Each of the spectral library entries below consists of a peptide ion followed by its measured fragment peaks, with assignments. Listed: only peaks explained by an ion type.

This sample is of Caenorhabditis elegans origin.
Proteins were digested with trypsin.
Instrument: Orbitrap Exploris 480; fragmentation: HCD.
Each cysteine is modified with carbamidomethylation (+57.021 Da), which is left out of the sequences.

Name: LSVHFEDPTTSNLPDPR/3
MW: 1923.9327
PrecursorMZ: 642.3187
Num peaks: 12
175.12 10 y1+
201.12 4 b2+
272.17 100 y2+
437.25 4 b4+
484.25 15 y4+
555.26 4 b10-H2O++
597.33 7 y5+
711.37 8 y6+
713.36 5 b6+
798.40 6 y7+
828.39 21 b7+
1328.61 6 b12+
Confidence: secure

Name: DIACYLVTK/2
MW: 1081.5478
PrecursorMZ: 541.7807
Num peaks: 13
129.10 19 y1-H2O+
136.07 7 immonium Y
147.11 7 y1+
201.12 100 a2+
229.12 12 b2+
232.07 8 internal AC
248.16 9 y2+
395.14 8 internal ACY
437.18 6 internal CYL
508.22 10 internal IACY
623.38 11 y5+
783.40 12 y6+
854.44 37 y7+
Confidence: secure

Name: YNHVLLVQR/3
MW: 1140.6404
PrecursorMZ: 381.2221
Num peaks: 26
136.08 84 immonium Y
175.12 37 y1+
185.17 6 internal VL-CO
201.63 6 y3++
213.16 5 internal VL
237.13 13 internal HV
252.11 18 internal NH
285.16 4 y2-H2O+
286.15 22 y2-NH3+
303.18 69 y2+
351.18 11 internal NHV
397.16 9 b3-H2O+
398.15 11 b3-NH3+
402.24 100 y3+
415.17 54 b3+
432.77 6 y7++
464.26 11 internal NHVL
486.24 11 a4+
497.21 10 b4-NH3+
514.24 44 b4+
515.33 60 y4+
599.32 12 a5+
610.30 12 b5-NH3+
627.32 36 b5+
727.48 14 y6+
740.40 8 b6+
Confidence: secure

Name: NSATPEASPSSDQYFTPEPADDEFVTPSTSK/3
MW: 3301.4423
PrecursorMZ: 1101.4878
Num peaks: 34
120.08 30 immonium F
136.08 27 immonium Y
199.11 21 internal TP
202.08 27 b2+
227.10 43 internal PE
234.15 7 y2+
244.09 7 internal DQ
273.12 34 b3+
298.14 9 internal PEA
356.16 16 b4-H2O+
374.17 43 b4+
399.15 14 internal PADD
515.21 10 internal PSSDQ
519.28 85 y5+
620.32 66 y6+
653.29 10 b7-H2O+
654.28 9 b7-NH3+
671.30 16 b7+
697.32 100 y13++
719.38 15 y7+
740.32 14 b8-H2O+
741.31 14 b8-NH3+
758.33 15 b8+
810.37 46 y15++
860.89 26 y16++
866.46 16 y8+
1110.52 14 y10+
1225.56 18 y11+
1272.54 15 b13+
1393.64 77 y13+
1435.60 16 b14+
1619.74 79 y15+
1666.70 10 b16-NH3+
1720.78 20 y16+
Confidence: secure

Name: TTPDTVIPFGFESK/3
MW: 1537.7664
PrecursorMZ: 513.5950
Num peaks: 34
120.08 28 immonium F
129.10 15 y1-H2O+
130.09 30 y1-NH3+
147.11 10 y1+
173.13 12 internal TV-CO
175.10 25 a2+
185.09 5 b2-H2O+
201.12 13 internal TV
203.10 20 b2+
213.08 18 internal PD
217.13 24 internal PF-CO
234.14 23 y2+
245.13 11 internal PF
296.12 29 internal TPD-H2O
302.15 9 internal PFG
314.13 39 internal TPD
345.17 8 y3-H2O+
363.19 9 y3+
406.20 58 y7++
413.20 31 internal PDTV
498.21 5 b5-H2O+
507.91 8 precursor-NH3+++
508.25 13 precursor-NH3+++ isotope
510.25 7 y4+
516.23 5 b5+
526.28 13 internal PDTVI
567.27 42 y5+
578.26 12 internal PFGFE
597.28 25 b6-H2O+
615.29 11 b6+
714.34 42 y6+
793.39 4 y7-H2O+
811.39 100 y7+
924.47 7 y8+
Confidence: secure